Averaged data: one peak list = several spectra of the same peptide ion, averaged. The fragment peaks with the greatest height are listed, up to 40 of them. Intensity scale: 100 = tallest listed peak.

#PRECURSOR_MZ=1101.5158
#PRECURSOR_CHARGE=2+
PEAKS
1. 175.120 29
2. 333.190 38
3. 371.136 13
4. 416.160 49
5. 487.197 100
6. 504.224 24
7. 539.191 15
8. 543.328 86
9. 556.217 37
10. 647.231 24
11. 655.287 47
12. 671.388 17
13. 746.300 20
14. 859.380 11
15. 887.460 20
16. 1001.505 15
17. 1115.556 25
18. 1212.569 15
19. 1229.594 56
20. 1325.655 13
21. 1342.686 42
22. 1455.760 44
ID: FDGNAC[+39.9949]VLLNNNSEQPIGTR (99%)
Mods: cyclised carbamidomethylation on C6
Calculated monoisotopic mass: 2201.0171 Da
Share of listed intensity explained: 74%
Cleavages seen: 10 of 19
Order taken from the database: F1-V7, S13-E14, P16-I17, G18-T19
Labelled peaks: 175.120 [y1+], 333.190 [y3+], 416.160 [b4-H2O+], 487.197 [b5-H2O+], 543.328 [y5+], 671.388 [y6+], 887.460 [y8+], 1001.505 [y9+], 1115.556 [y10+], 1212.569 [y11-NH3+], 1229.594 [y11+], 1325.655 [y12-NH3+], 1342.686 [y12+], 1455.760 [y13+]

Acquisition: Sampled organism(s): Escherichia coli. The fragmentation method was HCD.